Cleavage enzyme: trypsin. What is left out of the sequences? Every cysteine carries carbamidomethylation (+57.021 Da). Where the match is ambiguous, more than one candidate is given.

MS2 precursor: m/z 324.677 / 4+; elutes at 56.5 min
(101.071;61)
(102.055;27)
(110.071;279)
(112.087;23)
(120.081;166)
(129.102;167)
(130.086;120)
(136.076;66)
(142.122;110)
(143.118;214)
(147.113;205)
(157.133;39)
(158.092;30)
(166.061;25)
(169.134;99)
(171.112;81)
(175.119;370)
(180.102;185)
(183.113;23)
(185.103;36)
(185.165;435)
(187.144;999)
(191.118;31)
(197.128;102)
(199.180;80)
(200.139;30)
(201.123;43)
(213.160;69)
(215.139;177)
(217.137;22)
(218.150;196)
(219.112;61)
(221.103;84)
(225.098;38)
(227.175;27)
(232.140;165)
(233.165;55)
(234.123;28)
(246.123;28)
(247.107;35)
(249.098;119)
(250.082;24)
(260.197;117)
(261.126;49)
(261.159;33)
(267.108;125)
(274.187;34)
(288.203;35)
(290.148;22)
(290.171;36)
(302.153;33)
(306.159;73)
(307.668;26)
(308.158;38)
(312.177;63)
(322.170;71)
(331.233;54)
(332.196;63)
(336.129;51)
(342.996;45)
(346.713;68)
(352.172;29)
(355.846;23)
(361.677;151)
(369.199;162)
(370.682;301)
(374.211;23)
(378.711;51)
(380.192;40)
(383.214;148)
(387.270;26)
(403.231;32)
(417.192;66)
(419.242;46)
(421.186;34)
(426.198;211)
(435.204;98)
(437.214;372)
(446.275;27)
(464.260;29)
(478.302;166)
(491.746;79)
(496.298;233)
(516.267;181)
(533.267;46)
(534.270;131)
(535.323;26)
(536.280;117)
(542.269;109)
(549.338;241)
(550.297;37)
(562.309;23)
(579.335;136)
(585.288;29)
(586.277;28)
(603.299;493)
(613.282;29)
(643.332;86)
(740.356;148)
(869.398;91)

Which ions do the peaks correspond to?
y1 = 175.119, y2 = 232.140, y3 = 369.199, y3++ = 185.103, y4 = 516.267, y5 = 603.299, y5++ = 302.153, y6 = 740.356, y6++ = 370.682, y7 = 869.398, y7++ = 435.204, y8++ = 491.746, y9++ = 542.269, b2 = 213.160, y1-NH3 = 158.092, y3-NH3 = 352.172, y5-H2O = 585.288, y5-NH3 = 586.277, y6-H2O++ = 361.677, y7-H2O++ = 426.198, y9-H2O++ = 533.267, a2 = 185.165, LEH internal = 380.192, immonium E = 102.055, immonium H = 110.071, immonium R-NH3 = 112.087, immonium F = 120.081

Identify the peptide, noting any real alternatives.
VITLEHSFHGR
Confidence: high

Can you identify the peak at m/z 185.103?
Assignment for m/z 185.103: y3++, i.e. the last 3 residues (HGR), charge 2+.

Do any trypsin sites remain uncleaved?
No site was missed.